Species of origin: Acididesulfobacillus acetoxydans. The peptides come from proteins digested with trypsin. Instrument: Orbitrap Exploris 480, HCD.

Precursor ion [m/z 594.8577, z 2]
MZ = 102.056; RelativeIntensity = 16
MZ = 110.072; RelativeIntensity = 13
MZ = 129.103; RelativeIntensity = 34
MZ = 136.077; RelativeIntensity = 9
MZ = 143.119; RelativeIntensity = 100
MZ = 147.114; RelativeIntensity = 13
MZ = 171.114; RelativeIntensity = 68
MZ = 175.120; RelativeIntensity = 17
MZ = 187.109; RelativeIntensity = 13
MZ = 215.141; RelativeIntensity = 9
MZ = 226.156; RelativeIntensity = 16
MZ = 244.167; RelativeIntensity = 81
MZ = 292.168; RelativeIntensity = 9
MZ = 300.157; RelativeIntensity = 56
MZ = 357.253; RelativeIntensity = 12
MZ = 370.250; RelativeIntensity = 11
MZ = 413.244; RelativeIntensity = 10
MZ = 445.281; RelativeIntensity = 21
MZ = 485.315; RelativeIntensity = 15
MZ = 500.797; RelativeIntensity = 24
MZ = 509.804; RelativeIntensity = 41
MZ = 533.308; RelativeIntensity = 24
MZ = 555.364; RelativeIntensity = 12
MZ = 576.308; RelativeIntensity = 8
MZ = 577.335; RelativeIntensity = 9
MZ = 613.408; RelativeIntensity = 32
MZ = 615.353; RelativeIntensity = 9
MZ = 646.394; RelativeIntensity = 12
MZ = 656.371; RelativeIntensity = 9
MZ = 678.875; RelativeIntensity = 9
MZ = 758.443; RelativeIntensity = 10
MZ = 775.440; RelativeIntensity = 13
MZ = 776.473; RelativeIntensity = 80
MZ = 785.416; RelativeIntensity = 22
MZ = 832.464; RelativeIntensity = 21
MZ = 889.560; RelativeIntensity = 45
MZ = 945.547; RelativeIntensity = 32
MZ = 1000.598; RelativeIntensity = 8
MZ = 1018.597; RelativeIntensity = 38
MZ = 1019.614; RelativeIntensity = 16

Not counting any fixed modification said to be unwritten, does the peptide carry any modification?
None to report.

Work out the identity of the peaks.
a2+ (143.12) | y2+ (244.17) | y6+ (776.47) | b2+ (171.11) | b3+ (300.16) | y7+ (889.56) | y8++ (509.80) | y8+ (1018.60) | y1-H2O+ (129.10) | y5+ (613.41) | b8+ (945.55) | int IYKQ (533.31) | y8-H2O++ (500.80) | y7++ (445.28) | b7+ (832.46) | y2-H2O+ (226.16) | imm E (102.06) | y4+ (485.32) | y1+ (147.11) | y3+ (357.25) | int KQL (370.25) | b4+ (413.24) | int YK (292.17) | imm Y (136.08) | y8-H2O+ (1000.60) | b5+ (576.31)

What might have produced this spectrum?
GLEIYKQLPK
ID confidence: 0.99
Alternatives: -

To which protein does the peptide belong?
CO dehydrogenase/acetyl-CoA synthase delta subunit, TIM barrel (DEACI_1303, A0A8S0VXF1), residues 5 to 14.

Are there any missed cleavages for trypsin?
1; cleavage was missed after K6.

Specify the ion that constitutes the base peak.
Assignment for m/z 143.119: a2+, i.e. the first 2 residues (GL), charge 1+, minus CO.

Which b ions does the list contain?
b2, b3, b4, b5, b7 and b8.